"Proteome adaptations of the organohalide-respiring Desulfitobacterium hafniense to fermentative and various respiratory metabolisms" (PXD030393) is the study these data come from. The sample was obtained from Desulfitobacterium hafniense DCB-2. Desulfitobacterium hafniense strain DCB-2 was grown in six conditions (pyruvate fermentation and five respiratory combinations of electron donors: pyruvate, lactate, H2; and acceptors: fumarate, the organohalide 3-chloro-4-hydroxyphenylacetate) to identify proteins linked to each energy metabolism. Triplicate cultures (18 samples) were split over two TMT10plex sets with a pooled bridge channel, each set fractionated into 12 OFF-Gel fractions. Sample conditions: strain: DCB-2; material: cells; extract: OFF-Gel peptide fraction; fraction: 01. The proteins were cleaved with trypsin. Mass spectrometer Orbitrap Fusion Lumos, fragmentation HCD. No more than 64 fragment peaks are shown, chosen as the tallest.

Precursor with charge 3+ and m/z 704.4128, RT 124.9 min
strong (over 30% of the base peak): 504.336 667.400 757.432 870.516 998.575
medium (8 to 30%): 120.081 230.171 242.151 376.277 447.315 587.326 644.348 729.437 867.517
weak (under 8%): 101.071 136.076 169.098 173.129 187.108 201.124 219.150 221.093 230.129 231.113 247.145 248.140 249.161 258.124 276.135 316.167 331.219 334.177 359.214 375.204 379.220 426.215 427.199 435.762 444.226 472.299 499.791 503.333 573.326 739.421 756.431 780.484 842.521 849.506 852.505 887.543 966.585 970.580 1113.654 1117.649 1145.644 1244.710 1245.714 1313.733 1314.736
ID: [+229.1629]-ELDGLIQFVSIYGAK[+229.1629]
Probability correct: 0.99
Monoisotopic mass: 2110.2080 Da; Backbone bonds with an ion: 14 of 14; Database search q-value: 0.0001
Fragment ions: 101.071 [imm(Q)]; 120.081 [imm(F)]; 136.076 [imm(Y)]; 169.098 [internal-VS-18]; 173.129 [internal-SI-28]; 187.108 [internal-VS]; 201.124 [internal-SI]; 219.150 [internal-FV-28]; 221.093 [internal-YG]; 230.171 [cleaved tag]; 242.151 [internal-IQ]; 247.145 [internal-FV]; 248.140 [internal-QF-28]; 276.135 [internal-QF]; 316.167 [internal-FVS-18]; 331.219 [a1]; 334.177 [internal-FVS]; 359.214 [b1]; 375.204 [internal-QFV]; 376.277 [y1]; 447.315 [y2]; 472.299 [b2]; 504.336 [y3]; 587.326 [b3]; 644.348 [b4]; 667.400 [y4]; 729.437 [a5]; 739.421 [b5-18]; 757.432 [b5]; 780.484 [y5]; 842.521 [a6]; 849.506 [y6-18]; 852.505 [b6-18]; 867.517 [y6]; 870.516 [b6]; 966.585 [y7]; 970.580 [a7]; 998.575 [b7]; 1113.654 [y8]; 1117.649 [a8]; 1145.644 [b8]; 1244.710 [b9]; 1245.714 [b9 isotope]; 1313.733 [b10-18]; 1314.736 [b10-18 isotope]